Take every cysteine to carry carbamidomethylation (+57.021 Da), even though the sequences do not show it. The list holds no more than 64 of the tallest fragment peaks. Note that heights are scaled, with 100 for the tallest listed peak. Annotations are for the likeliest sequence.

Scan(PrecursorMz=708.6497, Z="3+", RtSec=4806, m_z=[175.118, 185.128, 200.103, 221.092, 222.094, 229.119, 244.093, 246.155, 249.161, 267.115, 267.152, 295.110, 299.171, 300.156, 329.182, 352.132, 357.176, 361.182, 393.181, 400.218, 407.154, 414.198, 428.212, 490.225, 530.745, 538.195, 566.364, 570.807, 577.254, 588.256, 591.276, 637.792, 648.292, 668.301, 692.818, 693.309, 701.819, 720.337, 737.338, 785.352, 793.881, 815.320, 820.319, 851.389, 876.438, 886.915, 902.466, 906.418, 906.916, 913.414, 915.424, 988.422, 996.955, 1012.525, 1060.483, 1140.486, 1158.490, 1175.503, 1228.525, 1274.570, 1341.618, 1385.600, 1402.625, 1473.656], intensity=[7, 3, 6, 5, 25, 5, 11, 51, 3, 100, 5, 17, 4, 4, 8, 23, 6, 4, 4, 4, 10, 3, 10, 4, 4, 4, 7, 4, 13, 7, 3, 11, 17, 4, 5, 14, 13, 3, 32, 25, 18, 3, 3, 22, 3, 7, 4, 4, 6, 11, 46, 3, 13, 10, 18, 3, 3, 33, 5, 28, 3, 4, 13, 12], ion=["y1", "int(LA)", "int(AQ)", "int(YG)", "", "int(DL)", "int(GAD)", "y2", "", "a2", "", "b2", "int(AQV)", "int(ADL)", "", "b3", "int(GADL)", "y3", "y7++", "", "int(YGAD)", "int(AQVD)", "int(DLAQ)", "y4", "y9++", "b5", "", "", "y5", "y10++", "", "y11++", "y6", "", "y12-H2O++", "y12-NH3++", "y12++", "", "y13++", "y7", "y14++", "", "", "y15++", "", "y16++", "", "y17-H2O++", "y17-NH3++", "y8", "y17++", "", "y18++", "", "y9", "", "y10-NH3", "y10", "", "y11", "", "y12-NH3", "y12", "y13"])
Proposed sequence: MYGADLAQVDFQHASEDAR
Certainty: 0.99
Other possibilities: none
Modified residues: none; Chemical formula: C90H134N26O32S; Monoisotopic mass: 2122.9378 Da; Backbone bonds with an ion: 18 of 18; Precursor neutral mass: 2122.927 Da; Residues the ladder does not order: none

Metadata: The sample was sourced from Cricetulus griseus. Recorded for this sample: strain: CHO-K1 (monoclonal antibody producing); material: cells; medium: SFM-II; treatment: temperature shift to 31 °C. Peptides were generated by digestion with trypsin. Spectra from Orbitrap Eclipse, fragmentation method HCD.